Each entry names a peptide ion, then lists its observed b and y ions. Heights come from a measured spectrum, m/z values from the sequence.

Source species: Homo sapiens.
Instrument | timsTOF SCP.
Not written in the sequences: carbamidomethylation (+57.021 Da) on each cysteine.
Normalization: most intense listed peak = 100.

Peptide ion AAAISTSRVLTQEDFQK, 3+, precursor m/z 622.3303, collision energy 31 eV
* (214.119, 24) <b3>
* (327.203, 29) <b4>
* (379.711, 33) <b8^2+>
* (397.688, 28) <y6^2+>
* (422.240, 60) <y3>
* (429.246, 33) <b9^2+>
* (537.267, 23) <y4>
* (602.314, 26) <b7>
* (666.309, 20) <y5>
* (675.854, 11) <y11^2+>
* (726.378, 26) <y12^2+>
* (758.416, 19) <b8>
* (769.894, 100) <y13^2+>
* (794.368, 29) <y6>
* (826.436, 29) <y14^2+>
* (857.484, 23) <b9>
* (861.955, 74) <y15^2+>
* (895.416, 19) <y7>
* (897.473, 45) <y16^2+>
* (970.568, 11) <b10>
* (1008.500, 24) <y8>
* (1107.568, 7) <y9>

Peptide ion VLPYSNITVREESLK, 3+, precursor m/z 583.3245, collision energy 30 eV
* (347.229, 100) <y3>
* (476.271, 55) <y4>
* (638.349, 69) <y11^2+>
* (719.880, 98) <y12^2+>
* (768.407, 72) <y13^2+>

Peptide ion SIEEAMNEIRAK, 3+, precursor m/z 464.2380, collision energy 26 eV
* (201.123, 86) <b2>
* (330.166, 69) <b3>
* (374.251, 80) <y3>
* (431.234, 74) <y7^2+>
* (466.753, 84) <y8^2+>
* (487.335, 72) <y4>
* (530.246, 81) <b5>
* (531.274, 78) <y9^2+>
* (587.282, 100) <b10^2+>
* (595.795, 63) <y10^2+>
* (616.378, 31) <y5>
* (652.337, 82) <y11^2+>
* (730.421, 56) <y6>
* (861.461, 74) <y7>
* (904.372, 74) <b8>
* (932.498, 62) <y8>

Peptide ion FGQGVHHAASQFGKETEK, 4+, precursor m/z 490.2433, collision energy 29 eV
* (276.155, 47) <y2>
* (333.156, 80) <b3>
* (346.185, 91) <y6^2+>
* (377.203, 68) <y3>
* (382.185, 72) <b7^2+>
* (417.704, 74) <b8^2+>
* (419.719, 88) <y7^2+>
* (489.246, 29) <b5>
* (496.738, 16) <b10^2+>
* (506.246, 48) <y4>
* (527.264, 86) <y9^2+>
* (598.301, 67) <y11^2+>
* (626.305, 62) <b6>
* (634.341, 49) <y5>
* (666.831, 100) <y12^2+>
* (691.362, 89) <y6>
* (726.860, 91) <b14^2+>
* (735.360, 72) <y13^2+>
* (791.381, 34) <b15^2+>
* (813.405, 47) <y15^2+>
* (838.430, 43) <y7>
* (1124.558, 33) <y10>
* (1195.595, 37) <y11>

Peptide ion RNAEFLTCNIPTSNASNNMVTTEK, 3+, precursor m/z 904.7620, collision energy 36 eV
* (377.203, 60) <y3>
* (416.719, 51) <b7^2+>
* (471.231, 12) <b4>
* (478.251, 53) <y4>
* (553.756, 47) <b9^2+>
* (610.298, 88) <b10^2+>
* (648.298, 100) <y12^2+>
* (658.824, 48) <b11^2+>
* (708.360, 45) <y6>
* (731.383, 23) <b6>
* (747.349, 62) <y14^2+>
* (832.431, 50) <b7>
* (845.404, 13) <b15^2+>
* (936.445, 24) <y8>
* (940.927, 60) <y17^2+>
* (992.462, 52) <b8>
* (1002.963, 58) <b18^2+>
* (1023.478, 42) <y9>
* (1068.484, 44) <b19^2+>
* (1106.505, 42) <b9>
* (1208.558, 46) <y11>
* (1219.589, 27) <b10>
* (1221.567, 42) <y22^2+>
* (1493.690, 29) <y14>